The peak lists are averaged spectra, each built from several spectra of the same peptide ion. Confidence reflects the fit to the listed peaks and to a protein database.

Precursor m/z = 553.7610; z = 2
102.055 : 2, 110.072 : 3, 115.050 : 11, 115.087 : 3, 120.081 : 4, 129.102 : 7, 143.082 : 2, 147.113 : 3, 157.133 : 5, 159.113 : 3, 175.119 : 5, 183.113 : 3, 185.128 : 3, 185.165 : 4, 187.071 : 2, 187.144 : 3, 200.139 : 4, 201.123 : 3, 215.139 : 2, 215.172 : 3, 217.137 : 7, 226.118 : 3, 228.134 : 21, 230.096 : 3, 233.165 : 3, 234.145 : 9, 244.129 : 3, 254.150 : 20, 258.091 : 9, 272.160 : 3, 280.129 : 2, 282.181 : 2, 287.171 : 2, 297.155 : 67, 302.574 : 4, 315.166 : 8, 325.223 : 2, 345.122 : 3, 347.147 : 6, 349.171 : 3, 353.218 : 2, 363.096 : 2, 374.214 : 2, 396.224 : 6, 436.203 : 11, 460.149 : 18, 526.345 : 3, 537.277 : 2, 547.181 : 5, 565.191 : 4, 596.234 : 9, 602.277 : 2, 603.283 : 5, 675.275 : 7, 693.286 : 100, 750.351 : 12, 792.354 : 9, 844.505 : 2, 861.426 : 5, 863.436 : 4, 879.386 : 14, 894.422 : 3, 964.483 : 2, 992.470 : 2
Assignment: [+43.0058]-ALSVPC[+57.0215]SDSK - 0.99
Modified residues: carbamylation on the N-terminus and carbamidomethylation on C6
Share of listed intensity explained: 71%
Species: Escherichia coli
Order not fixed by the main ion series: none
Annotated peaks: b1 at 115.050, y1-H2O at 129.102, y1 at 147.113, int(LS-H2O) at 183.113, a2 at 200.139, int(LS) at 201.123, b2 at 228.134, int(PC[+57.0215]-CO) at 230.096, y2 at 234.145, int(PC[+57.0215]) at 258.091, a3 at 287.171, b3-H2O at 297.155, b3 at 315.166, int(PC[+57.0215]S) at 345.122, y6²⁺ at 347.147, y3 at 349.171, int(C[+57.0215]SD) at 363.096, b4-H2O at 396.224, y4 at 436.203, int(PC[+57.0215]SD) at 460.149, int(PC[+57.0215]SDS) at 547.181, y5 at 596.234, y6-H2O at 675.275, y6 at 693.286, y7 at 792.354, y8 at 879.386, y9 at 992.470

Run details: The analysed material came from Escherichia coli. These are HCD spectra.